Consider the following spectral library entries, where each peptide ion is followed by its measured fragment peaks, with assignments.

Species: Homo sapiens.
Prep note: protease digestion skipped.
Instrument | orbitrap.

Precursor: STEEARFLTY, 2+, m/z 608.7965
84.044  16% [imm(E-H2O)]; 84.081  7%; 86.097  31% [imm(L/I)]; 98.061  12%; 101.072  6%; 102.056  18% [imm(E)]; 116.071  49%; 120.081  29% [imm(F)]; 129.102  11%; 136.076  67% [imm(Y)]
143.082  39%; 161.092  52% [a2]; 165.055  34%; 171.077  43% [b2-H2O]; 175.087  15%; 182.082  85% [y1]; 189.087  45% [b2]; 203.103  7% [internal TE-CO]; 212.685  12%; 213.086  6% [internal TE-H2O]
215.139  8% [internal LT]; 228.134  7%; 229.119  6%; 231.096  9% [internal TE]; 233.164  6%; 237.123  11%; 241.082  6% [internal EE-H2O]; 259.092  6% [internal EE]; 265.119  10% [y2-H2O]; 283.129  57% [y2]
300.120  20% [b3-H2O]; 415.214  7%; 444.732  6%; 453.740  12%; 468.222  6%; 589.345  7%; 615.296  6%; 674.309  29% [b6]; 699.384  19% [y5]; 700.376  9%
718.395  14%; 728.374  8%; 746.384  8%; 770.420  64% [y6]; 775.366  10%; 793.383  19% [a7]; 803.416  8%; 821.380  43% [b7]; 825.364  6%; 829.421  15%
847.439  15%; 865.439  6%; 881.446  10% [y7-H2O]; 899.464  74% [y7]; 906.471  63% [a8]; 934.467  51% [b8]; 991.497  15%; 992.486  6%; 1007.517  21% [a9]; 1010.491  25% [y8-H2O]
1017.506  17% [b9-H2O]; 1028.509  100% [y8]; 1035.506  18% [b9]; 1052.514  6%
Conf.: very strong

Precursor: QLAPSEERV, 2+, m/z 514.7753
72.080  58% [imm(V)]; 84.045  23% [imm(E-H2O)]; 84.081  93%; 86.097  67% [imm(L/I)]; 101.072  16% [a1]; 102.056  9% [imm(E)]; 110.072  100%; 113.072  13%; 120.081  22%; 127.098  8%
129.103  79%; 136.076  25%; 157.134  29%; 166.087  8%; 172.120  15%; 173.152  13%; 185.129  9%; 196.145  19%; 197.130  15%; 201.124  21%
213.087  11%; 214.156  16% [a2]; 223.156  59%; 224.138  9% [b2-H2O]; 228.183  25%; 242.151  10% [b2]; 247.112  8%; 251.151  33%; 265.123  16%; 267.119  11%
295.179  9% [b3-H2O]; 313.186  10% [b3]; 367.737  8%; 371.179  79%; 392.681  25%; 413.688  13%; 422.200  60%; 424.256  17%; 465.268  7%; 470.726  14%
482.796  10%; 499.845  11%; 505.770  8% [precursor-H2O(2+)]; 506.267  13% [precursor-NH3(2+)]; 532.263  7% [y4]; 609.338  14%; 617.286  13%; 619.300  16% [y5]; 636.400  9%; 640.367  25%
711.434  8%; 715.338  33%; 716.356  57% [y6]; 735.467  24%; 739.418  7%; 740.434  7%; 747.438  16%; 751.374  9%; 763.460  8%; 778.438  8%
787.395  20% [y7]; 845.500  10%; 865.513  9%; 1028.617  64%
Conf.: very strong

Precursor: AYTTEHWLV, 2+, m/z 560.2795
84.045  7% [imm(E-H2O)]; 84.081  9%; 86.097  42% [imm(L/I)]; 101.072  3%; 104.071  3%; 110.072  19% [imm(H)]; 118.087  14% [y1]; 120.082  14%; 129.103  10%; 132.102  9%
136.076  100% [imm(Y)]; 159.092  28% [imm(W)]; 166.086  4%; 173.129  3%; 187.109  3%; 187.145  3%; 199.181  3%; 207.113  85% [a2]; 231.171  10% [y2]; 235.108  16% [b2]
259.123  12%; 267.109  7% [internal EH]; 272.177  6% [internal WL-CO]; 275.177  3%; 296.152  3% [internal HW-CO]; 300.173  4% [internal WL]; 324.146  10% [internal HW]; 350.146  3% [internal TEH-H2O]; 359.103  4%; 368.157  9% [internal TEH]
420.975  3%; 422.193  4%; 422.955  3%; 433.183  3%; 436.188  4% [b7-H2O(2+)]; 441.211  8%; 451.196  3%; 453.188  5% [internal EHW]; 469.204  14% [internal TTEH]; 478.737  3%
523.899  5%; 525.880  4%; 541.909  7%; 554.228  4%; 554.316  5% [y4]; 627.290  14%; 637.273  4%; 639.320  3%; 655.283  23%; 667.307  5%
685.292  13% [b6-H2O]; 703.308  5% [b6]; 740.371  5%; 768.368  11%; 771.384  4%; 784.396  3% [y6]; 788.396  3%; 789.392  10%; 861.393  3% [a7]; 870.455  3%
871.386  4% [b7-H2O]; 885.453  8% [y7]; 888.468  7%; 889.371  7% [b7]
Conf.: very strong

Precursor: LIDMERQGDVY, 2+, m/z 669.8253
113.071  5%; 129.103  13%; 131.082  8%; 136.076  100% [imm(Y)]; 141.066  15%; 147.044  4%; 159.077  6%; 159.092  27%; 165.055  26%; 182.082  47% [y1]
198.076  3%; 199.181  44% [a2]; 212.885  3%; 227.176  10% [b2]; 237.091  6%; 240.136  3%; 256.092  12%; 259.124  3%; 274.122  9%; 281.150  3% [y2]
297.156  3%; 299.138  3%; 302.114  6%; 315.166  3%; 342.203  6% [b3]; 345.145  16%; 372.191  3%; 373.150  3%; 432.189  5%; 460.179  4%
474.713  4%; 483.720  5%; 507.255  4%; 512.250  6%; 535.252  8%; 558.270  3%; 628.247  4%; 693.327  11%; 698.314  9%; 717.301  3%
721.324  4%; 737.360  4% [y6]; 808.365  4%; 813.355  3%; 831.360  6%; 832.326  22%; 836.355  5%; 866.388  6%; 879.393  17%; 884.402  3%
931.399  8%; 945.412  4%; 949.407  4%; 966.426  5%; 976.421  3%; 994.431  19%; 997.444  12% [y8]; 1058.497  31% [b9]; 1065.458  7%; 1112.475  50% [y9]
1129.506  3%; 1157.507  7%; 1180.498  3%; 1225.542  5%
Conf.: very strong